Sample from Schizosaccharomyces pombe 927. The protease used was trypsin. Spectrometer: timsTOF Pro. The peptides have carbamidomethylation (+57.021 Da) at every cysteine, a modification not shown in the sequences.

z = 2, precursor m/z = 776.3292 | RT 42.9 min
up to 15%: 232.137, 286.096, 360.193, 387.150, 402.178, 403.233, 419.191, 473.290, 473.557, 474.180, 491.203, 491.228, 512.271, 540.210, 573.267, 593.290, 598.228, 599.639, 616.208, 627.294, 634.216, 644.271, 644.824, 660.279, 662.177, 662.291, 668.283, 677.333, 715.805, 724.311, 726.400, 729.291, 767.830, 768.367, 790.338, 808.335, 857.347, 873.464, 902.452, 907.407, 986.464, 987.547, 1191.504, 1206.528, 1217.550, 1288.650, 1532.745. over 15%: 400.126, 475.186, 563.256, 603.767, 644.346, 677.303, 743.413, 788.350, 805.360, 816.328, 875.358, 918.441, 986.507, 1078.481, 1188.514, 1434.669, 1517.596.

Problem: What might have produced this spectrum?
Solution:
#1 SEEQCLQNCVER 99%

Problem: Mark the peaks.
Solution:
387.15 → internal EEQ
402.18 → internal QCL
403.23 → y3
474.18 → b4
563.26 → y4
603.77 → y9(2+)
616.21 → b5-H2O
634.22 → b5
660.28 → y5-NH3
668.28 → y10(2+)
677.30 → y5
724.31 → y11-NH3(2+)
729.29 → b6-H2O
767.83 → prec-NH3(2+)
788.35 → y6-NH3
805.36 → y6
857.35 → b7-H2O
875.36 → b7
918.44 → y7
1078.48 → y8
1188.51 → y9-H2O
1206.53 → y9

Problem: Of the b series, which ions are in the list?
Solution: b4, b5 and b7.

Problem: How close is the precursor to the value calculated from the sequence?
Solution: Error in ppm: -1.0 (calculated m/z 776.3299).

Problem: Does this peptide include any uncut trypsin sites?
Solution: Missed cleavages: none.